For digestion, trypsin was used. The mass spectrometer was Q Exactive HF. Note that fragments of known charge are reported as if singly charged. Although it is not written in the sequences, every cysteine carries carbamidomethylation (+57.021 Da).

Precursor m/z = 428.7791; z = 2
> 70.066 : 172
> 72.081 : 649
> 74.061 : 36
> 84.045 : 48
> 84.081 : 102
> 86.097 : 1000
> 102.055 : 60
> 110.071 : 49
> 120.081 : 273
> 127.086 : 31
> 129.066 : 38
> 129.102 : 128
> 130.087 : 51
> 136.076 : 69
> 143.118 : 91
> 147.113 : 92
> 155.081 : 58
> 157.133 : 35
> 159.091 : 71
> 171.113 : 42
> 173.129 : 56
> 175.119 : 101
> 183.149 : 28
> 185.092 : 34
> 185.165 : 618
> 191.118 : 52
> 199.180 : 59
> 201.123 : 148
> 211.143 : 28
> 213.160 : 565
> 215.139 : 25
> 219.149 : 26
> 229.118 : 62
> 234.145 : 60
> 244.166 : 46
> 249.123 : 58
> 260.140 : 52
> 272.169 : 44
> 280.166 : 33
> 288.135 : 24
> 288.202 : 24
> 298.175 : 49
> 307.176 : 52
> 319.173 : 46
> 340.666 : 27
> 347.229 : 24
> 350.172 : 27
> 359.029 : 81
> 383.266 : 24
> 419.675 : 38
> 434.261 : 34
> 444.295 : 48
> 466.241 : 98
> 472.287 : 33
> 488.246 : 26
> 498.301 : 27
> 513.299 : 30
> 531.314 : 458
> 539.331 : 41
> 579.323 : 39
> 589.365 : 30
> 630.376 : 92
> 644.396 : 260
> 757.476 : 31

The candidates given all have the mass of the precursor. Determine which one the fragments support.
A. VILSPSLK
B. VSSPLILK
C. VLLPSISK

The answer is C, VLLPSISK. Matches among the b and y ions: 6 for A, 2 for B and 8 for C.

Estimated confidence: 99%
Fragment assignments: [(86.097, "imm L/I"), (72.081, "imm V"), (185.165, "a2"), (213.160, "b2"), (531.314, "y5"), (644.396, "y6"), (70.066, "imm P"), (201.123, "internal SI"), (129.102, "y1-H2O"), (84.081, "imm K-NH3"), (147.113, "y1"), (234.145, "y2"), (173.129, "internal SI-CO"), (130.087, "y1-NH3"), (298.175, "internal LPS"), (434.261, "y4"), (185.092, "internal PS"), (280.166, "internal LPS-H2O"), (757.476, "y7"), (513.299, "y5-H2O"), (183.149, "internal LP-CO"), (211.143, "internal LP"), (347.229, "y3")]